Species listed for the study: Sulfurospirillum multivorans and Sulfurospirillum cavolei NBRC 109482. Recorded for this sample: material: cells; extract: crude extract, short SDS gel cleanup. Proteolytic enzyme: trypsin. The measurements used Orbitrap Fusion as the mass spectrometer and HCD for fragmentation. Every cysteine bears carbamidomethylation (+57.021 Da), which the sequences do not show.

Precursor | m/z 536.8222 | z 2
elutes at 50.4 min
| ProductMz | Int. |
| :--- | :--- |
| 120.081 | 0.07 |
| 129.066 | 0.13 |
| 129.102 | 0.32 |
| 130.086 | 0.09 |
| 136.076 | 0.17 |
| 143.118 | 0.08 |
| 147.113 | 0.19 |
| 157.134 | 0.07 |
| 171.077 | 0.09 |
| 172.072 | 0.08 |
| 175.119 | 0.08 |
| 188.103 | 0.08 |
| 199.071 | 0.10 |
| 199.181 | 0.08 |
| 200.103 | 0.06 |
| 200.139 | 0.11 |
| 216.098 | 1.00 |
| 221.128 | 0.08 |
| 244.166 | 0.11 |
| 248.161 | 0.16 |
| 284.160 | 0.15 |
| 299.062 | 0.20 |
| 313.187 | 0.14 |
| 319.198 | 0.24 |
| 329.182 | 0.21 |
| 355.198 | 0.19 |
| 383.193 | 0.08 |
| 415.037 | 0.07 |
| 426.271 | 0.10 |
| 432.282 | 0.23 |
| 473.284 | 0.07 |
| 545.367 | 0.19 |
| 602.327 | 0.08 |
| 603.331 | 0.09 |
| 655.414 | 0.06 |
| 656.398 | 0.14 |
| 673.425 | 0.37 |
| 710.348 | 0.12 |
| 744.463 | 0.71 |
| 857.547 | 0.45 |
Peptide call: TNLAQILATK
Confidence: 99%
PTMs: none
Calculated monoisotopic mass: 1071.6288 Da
Mass error: +1.0 ppm
Share of listed intensity explained: 70%
Cleavages seen: 8 of 9
Neutral mass: 1071.630 Da
Assignments:
y1: 147.113
y2: 248.161
y3: 319.198
y4: 432.282
y5: 545.367
y6: 673.425
y7: 744.463
y8: 857.547
b2: 216.098
b3: 329.182
y1-H2O: 129.102
y1-NH3: 130.086
y6-H2O: 655.414
y6-NH3: 656.398
b2-NH3: 199.071
b4-NH3: 383.193
a2: 188.103
internal AQ: 200.103
internal LAQ: 313.187
internal LAQI: 426.271